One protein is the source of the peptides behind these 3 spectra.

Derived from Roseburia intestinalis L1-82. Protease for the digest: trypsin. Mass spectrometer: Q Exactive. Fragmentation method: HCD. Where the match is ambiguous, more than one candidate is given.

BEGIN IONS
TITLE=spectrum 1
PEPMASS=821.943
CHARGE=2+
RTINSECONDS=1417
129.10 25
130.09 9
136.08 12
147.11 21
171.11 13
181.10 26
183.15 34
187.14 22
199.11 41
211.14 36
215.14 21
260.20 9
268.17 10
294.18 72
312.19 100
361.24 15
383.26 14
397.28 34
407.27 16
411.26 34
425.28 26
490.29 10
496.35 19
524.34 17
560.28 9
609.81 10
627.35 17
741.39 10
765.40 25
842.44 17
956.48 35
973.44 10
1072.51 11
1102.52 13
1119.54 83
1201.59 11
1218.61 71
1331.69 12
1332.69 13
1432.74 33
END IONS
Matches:
#1 LPTIVYNTNHETLK (99%)
Annotated peaks: y1 +K (147.11); y2 +L (260.20); y3 +T (361.24); y4 +E (490.29); y5 +H (627.35); y6 +N (741.39); y7 +T (842.44); y8 +N (956.48); y9 +Y (1119.54); y9++ (560.28); y10 +V (1218.61); y10++ (609.81); y11 +I (1331.69); y12 +T (1432.74); y13++ +P (765.40); b2 +LP (211.14); b3 +T (312.19); b4 +I (425.28); b5 +V (524.34); y1-H2O (129.10); y1-NH3 (130.09); y9-NH3 (1102.52); y10-NH3 (1201.59); b3-H2O (294.18); b4-H2O (407.27); a2 (183.15); a4 (397.28); a5 (496.35); internal PT-CO (171.11); internal PT-H2O (181.10); internal TI-CO (187.14); internal PT (199.11); internal TI (215.14); internal PTIV (411.26); Imm-Y (136.08); y11 iso1 (1332.69)

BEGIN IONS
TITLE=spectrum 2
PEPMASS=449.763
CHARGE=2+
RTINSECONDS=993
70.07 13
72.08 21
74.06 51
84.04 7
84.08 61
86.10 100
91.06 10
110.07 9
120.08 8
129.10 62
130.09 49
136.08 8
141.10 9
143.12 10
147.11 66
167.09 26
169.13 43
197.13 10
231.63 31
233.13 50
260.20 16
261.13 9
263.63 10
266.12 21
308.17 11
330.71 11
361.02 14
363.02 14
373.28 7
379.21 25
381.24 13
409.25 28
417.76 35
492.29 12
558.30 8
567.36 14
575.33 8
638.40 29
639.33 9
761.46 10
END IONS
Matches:
#1 M(ox)LAH(cam)LLK (90%)
Annotated peaks: y1 +K (147.11); y2 +L (260.20); y3 +L (373.28); y4 +H(cam) (567.36); y5 +A (638.40); b2 +M(ox)L (261.13); b4++ +AH(cam) (263.63); b5 +L (639.33); y1-H2O (129.10); y1-NH3 (130.09); b2-CH4SO (197.13); b5-CH4SO (575.33); a2 (233.13); prec-CH4SO++ (417.76); internal LAH(cam) (379.21); internal LAH(cam)L (492.29); Imm-K-NH3 (84.08); Imm-L/I (86.10); Imm-H (110.07)

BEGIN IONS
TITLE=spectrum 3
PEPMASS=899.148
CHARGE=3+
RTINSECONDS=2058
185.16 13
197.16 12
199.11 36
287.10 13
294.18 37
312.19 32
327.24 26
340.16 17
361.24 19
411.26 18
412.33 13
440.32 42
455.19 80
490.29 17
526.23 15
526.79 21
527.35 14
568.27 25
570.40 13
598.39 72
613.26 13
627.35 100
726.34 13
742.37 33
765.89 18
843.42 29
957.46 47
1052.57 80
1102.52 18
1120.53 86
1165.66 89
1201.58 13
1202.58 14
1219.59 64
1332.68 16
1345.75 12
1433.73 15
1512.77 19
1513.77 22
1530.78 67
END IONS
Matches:
#1 KVVISAPAGNDLPTIVYNTN(deam)HETLK (99%)
Annotated peaks: y3 +TLK (361.24); y4 +E (490.29); y5 +H (627.35); y6 +N(deam) (742.37); y7 +T (843.42); y8 +N (957.46); y9 +Y (1120.53); y10 +V (1219.59); y11 +I (1332.68); y12 +T (1433.73); y13 +P (1530.78); y13++ (765.89); b3 +KVV (327.24); b4 +I (440.32); b5 +S (527.35); b6 +A (598.39); b11 (1052.57); b11++ (526.79); b12 +L (1165.66); y9-H2O (1102.52); y10-H2O (1201.58); y13-H2O (1512.77); b14-H2O (1345.75); a4 (412.33); a6 (570.40); internal PT (199.11); internal GND (287.10); internal LPT-H2O (294.18); internal LPT (312.19); internal PAGN (340.16); internal PTIV (411.26); internal PAGND (455.19); internal PAGNDL (568.27); y10-H2O iso1 (1202.58); y13-H2O iso1 (1513.77)

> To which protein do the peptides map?
Glyceraldehyde-3-phosphate dehydrogenase (gap, C7GDN3).

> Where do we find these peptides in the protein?
MLAHLLK (40-46), KVVISAPAGNDLPTIVYNTNHETLK (118-142), LPTIVYNTNHETLK (129-142).

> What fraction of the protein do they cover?
That is 32 of 338 residues, so 9%.